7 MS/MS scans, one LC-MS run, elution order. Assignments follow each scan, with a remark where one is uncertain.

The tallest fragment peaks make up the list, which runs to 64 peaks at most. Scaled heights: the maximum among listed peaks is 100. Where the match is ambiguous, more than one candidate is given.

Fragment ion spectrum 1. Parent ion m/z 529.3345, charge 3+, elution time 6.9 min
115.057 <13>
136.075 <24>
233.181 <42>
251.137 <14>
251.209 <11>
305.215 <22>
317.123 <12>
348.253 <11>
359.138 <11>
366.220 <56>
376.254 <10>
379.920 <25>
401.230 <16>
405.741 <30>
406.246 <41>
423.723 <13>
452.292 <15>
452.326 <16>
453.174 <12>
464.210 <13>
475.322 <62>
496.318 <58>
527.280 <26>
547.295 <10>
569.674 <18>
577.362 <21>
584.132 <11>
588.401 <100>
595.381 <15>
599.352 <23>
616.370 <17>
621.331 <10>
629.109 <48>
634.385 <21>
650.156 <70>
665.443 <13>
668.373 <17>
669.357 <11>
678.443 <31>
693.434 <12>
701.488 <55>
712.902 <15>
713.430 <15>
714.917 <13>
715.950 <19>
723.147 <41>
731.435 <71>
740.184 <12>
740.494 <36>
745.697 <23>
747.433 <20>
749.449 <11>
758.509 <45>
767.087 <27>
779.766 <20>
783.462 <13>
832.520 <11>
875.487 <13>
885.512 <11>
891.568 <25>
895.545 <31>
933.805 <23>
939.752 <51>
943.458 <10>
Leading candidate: unidentified

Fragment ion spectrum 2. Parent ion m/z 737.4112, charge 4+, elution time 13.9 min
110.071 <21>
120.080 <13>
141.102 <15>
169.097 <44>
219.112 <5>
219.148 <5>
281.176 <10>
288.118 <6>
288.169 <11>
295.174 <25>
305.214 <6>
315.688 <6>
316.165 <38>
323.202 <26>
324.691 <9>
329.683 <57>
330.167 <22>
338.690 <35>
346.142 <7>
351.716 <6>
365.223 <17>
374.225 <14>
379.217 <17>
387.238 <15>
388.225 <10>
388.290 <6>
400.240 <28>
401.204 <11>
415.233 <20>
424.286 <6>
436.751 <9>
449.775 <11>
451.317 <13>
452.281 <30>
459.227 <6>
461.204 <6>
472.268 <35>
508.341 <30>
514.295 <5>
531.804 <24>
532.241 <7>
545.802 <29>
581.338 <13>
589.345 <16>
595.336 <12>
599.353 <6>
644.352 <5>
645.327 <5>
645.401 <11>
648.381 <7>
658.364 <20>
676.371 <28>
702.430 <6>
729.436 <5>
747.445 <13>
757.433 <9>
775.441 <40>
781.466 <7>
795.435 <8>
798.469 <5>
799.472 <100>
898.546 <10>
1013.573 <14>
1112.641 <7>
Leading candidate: (+304.21)-FHSVPAFVLATDLMVDVPGHGK(+304.21) as its M+1 isotope - 99%
Marked peaks:
* 451.317 = y1
* 508.341 = y2
* 645.401 = y3
* 323.202 = y3++
* 702.430 = y4
* 351.716 = y4++
* 799.472 = y5
* 400.240 = y5++
* 898.546 = y6
* 449.775 = y6++
* 1013.573 = y7
* 1112.641 = y8
* 415.233 = y9+++
* 757.433 = y19+++
* 452.281 = b1
* 589.345 = b2
* 295.174 = b2++
* 676.371 = b3
* 338.690 = b3++
* 775.441 = b4
* 388.225 = b4++
* 436.751 = b5++
* 472.268 = b6++
* 545.802 = b7++
* 595.336 = b8++
* 795.435 = b12++
* 658.364 = b3-H2O
* 329.683 = b3-H2O++
* 379.217 = b4-H2O++
* 424.286 = a1
* 648.381 = a3
* 747.445 = a4
* 141.102 = internal PA-CO
* 169.097 = internal PA
* 219.112 = internal AF
* 288.118 = internal ATD
* 316.165 = internal PAF
* 330.167 = internal TDL
* 346.142 = internal MVD
* 401.204 = internal LATD
* 459.227 = internal DLMV
* 461.204 = internal TDLM
* 599.353 = internal PAFVLA
* 110.071 = imm(H)
* 120.080 = imm(F)
* 305.214 = whole tag

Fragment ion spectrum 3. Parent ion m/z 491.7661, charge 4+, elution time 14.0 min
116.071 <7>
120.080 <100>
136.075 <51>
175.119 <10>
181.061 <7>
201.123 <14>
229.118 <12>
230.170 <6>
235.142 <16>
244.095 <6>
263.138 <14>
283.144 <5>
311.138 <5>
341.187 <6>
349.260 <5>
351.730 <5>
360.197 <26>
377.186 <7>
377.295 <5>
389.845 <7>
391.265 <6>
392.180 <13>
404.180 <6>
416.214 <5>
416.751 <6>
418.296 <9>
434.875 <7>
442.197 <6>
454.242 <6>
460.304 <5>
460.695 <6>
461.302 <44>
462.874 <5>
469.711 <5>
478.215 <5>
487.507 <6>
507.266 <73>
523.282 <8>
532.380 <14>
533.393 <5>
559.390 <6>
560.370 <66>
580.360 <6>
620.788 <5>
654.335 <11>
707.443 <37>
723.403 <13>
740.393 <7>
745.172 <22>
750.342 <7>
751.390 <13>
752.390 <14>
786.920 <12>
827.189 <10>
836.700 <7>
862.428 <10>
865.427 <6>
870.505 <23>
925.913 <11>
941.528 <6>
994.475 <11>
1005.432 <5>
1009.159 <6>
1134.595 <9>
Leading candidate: (+304.21)-VGVFYVENPFFGQR as its M+1 isotope - 99%
Marked peaks:
* 175.119 = y1
* 360.197 = y3
* 507.266 = y4
* 654.335 = y5
* 751.390 = y6
* 865.427 = y7
* 994.475 = y8
* 461.302 = b2
* 560.370 = b3
* 707.443 = b4
* 870.505 = b5
* 532.380 = a3
* 201.123 = internal VE-CO
* 229.118 = internal VE
* 235.142 = internal YV-CO
* 244.095 = internal EN
* 263.138 = internal YV
* 283.144 = internal FY-CO
* 311.138 = internal FY
* 392.180 = internal YVE
* 120.080 = imm(F)
* 136.075 = imm(Y)
* 752.390 = y6 isotope

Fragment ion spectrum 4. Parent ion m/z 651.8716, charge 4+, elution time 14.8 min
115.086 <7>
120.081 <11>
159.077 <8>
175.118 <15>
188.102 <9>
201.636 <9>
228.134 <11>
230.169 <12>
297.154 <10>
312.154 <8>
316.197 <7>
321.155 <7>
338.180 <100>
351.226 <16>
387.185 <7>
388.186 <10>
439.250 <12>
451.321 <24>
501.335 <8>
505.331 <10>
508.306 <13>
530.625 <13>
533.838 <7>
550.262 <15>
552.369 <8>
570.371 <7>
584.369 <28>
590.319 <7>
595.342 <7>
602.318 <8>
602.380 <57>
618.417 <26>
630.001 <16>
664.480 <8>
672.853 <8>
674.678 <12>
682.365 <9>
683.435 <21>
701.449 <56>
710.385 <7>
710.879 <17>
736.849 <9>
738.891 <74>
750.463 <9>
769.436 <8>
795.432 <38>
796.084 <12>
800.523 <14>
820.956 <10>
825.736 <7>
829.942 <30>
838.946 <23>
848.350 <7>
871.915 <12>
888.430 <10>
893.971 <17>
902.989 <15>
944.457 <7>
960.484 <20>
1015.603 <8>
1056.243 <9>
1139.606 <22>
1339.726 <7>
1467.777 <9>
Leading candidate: (+304.21)-PVTVVQSIGTEVIGTLRPDYR - 99%
Marked peaks:
* 175.118 = y1
* 338.180 = y2
* 550.262 = y4
* 595.342 = y10++
* 710.385 = y12++
* 738.891 = y13++
* 795.432 = y14++
* 530.625 = y14+++
* 838.946 = y15++
* 902.989 = y16++
* 602.318 = y16+++
* 501.335 = b2
* 602.380 = b3
* 701.449 = b4
* 800.523 = b5
* 1015.603 = b7
* 321.155 = y2-NH3
* 960.484 = y8-NH3
* 829.942 = y15-H2O++
* 893.971 = y16-H2O++
* 584.369 = b3-H2O
* 683.435 = b4-H2O
* 159.077 = internal GT
* 228.134 = internal VQ
* 387.185 = internal GTEV

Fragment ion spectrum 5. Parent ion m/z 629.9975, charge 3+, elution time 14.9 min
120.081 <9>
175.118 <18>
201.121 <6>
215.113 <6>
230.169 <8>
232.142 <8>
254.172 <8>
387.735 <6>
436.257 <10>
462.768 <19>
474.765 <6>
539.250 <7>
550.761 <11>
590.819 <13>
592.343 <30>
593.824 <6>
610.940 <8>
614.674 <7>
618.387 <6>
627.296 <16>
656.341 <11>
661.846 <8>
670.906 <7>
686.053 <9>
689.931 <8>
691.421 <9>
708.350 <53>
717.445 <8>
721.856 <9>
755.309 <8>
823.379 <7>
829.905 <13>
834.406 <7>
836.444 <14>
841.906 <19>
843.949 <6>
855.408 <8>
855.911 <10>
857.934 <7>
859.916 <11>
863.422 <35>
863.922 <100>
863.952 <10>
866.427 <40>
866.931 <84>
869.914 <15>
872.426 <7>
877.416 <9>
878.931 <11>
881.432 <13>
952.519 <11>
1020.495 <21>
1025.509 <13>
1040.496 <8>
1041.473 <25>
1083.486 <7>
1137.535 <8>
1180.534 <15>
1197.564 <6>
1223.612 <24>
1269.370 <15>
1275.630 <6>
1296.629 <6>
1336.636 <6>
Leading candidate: no peptide assigned

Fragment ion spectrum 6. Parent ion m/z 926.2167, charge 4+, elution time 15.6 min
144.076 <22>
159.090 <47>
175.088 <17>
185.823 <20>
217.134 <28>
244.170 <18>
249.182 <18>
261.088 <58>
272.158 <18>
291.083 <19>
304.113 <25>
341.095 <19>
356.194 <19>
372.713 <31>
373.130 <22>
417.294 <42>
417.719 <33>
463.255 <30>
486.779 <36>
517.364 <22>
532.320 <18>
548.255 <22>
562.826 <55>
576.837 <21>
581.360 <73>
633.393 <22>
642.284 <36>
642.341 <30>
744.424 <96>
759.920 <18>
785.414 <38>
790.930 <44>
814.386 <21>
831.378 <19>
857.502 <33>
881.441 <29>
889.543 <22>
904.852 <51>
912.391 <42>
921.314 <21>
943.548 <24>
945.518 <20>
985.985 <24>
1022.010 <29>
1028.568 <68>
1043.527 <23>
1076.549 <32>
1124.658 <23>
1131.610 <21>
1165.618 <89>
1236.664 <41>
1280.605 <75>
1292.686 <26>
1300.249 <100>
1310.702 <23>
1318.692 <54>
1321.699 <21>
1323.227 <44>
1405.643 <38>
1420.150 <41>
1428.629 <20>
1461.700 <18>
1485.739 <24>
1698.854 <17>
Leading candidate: (+304.21)-LYYLNGIEC(+57.02)AASAMEMSAIAAHNAALLAYHR as its M+2 isotope - 55%
Marked peaks:
* 1165.618 = y10
* 1236.664 = y11
* 581.360 = b2
* 744.424 = b3
* 857.502 = b4
* 1028.568 = b6
* 642.341 = y5-NH3

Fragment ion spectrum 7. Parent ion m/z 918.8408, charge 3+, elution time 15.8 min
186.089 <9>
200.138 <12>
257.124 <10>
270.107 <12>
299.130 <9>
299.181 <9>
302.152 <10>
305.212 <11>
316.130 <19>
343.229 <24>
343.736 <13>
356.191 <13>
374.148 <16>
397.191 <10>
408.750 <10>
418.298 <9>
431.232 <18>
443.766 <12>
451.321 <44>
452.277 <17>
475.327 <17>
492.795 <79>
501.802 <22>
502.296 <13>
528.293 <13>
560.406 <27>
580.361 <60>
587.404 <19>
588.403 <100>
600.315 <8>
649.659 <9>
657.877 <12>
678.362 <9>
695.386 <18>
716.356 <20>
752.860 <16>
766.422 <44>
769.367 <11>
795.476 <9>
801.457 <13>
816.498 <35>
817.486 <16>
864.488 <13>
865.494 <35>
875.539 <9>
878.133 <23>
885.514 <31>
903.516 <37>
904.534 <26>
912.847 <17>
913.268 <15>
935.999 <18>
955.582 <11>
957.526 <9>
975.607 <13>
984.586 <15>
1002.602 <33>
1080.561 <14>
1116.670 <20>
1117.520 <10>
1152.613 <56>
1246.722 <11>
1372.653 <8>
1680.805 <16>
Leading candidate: (+304.21)-LGIPMSVLMGANIASEVADEK(+304.21) as its M+1 isotope - 99%
Marked peaks:
* 451.321 = y1
* 580.361 = y2
* 695.386 = y3
* 766.422 = y4
* 865.494 = y5
* 1152.613 = y8
* 418.298 = b1
* 475.327 = b2
* 588.403 = b3
* 816.498 = b5
* 903.516 = b6
* 1002.602 = b7
* 1246.722 = b9
* 678.362 = y3-NH3
* 885.514 = b6-H2O
* 984.586 = b7-H2O
* 560.406 = a3
* 875.539 = a6
* 186.089 = internal AN
* 302.152 = internal LMG
* 316.130 = internal PMS
* 356.191 = internal GANI
* 374.148 = internal MGAN
* 431.232 = internal MSVL
* 305.212 = whole tag

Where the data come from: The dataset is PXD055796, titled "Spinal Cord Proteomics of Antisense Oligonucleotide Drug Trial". The analysed material came from Homo sapiens. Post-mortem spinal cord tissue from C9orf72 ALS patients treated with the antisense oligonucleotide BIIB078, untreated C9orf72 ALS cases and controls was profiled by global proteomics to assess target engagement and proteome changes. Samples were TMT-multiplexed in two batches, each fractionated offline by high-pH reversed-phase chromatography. Conditions of this sample: run type: fraction series; material: spinal cord tissue; extract: high-pH reversed-phase peptide fraction; fraction: 28. The proteins underwent trypsin digestion. Fragmentation by HCD; spectra measured on Orbitrap Astral.